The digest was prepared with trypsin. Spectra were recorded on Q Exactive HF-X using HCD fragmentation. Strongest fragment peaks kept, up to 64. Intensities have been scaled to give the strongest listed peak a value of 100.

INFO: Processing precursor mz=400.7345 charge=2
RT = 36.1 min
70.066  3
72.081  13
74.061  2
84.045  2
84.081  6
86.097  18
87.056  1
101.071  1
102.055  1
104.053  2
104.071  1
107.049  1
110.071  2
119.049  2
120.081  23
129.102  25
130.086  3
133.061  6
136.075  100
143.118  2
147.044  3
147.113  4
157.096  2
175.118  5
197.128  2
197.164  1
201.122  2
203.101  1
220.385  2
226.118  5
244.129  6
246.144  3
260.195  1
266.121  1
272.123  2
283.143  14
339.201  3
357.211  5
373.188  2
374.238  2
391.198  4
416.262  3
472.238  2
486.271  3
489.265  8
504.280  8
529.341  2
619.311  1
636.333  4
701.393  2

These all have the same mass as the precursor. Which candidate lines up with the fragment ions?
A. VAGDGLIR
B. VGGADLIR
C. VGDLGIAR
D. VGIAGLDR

Answer: C (VGDLGIAR). Per candidate, the matched b and y ions number 2 for A, 3 for B, 6 for C and 3 for D.

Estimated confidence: 98%
Fragment assignments: y1 at 175.118 | y4 at 416.262 | y5 at 529.341 | y7 at 701.393 | b2 at 157.096 | b3 at 272.123 | a2 at 129.102 | a3 at 244.129 | imm(V) at 72.081 | imm(L/I) at 86.097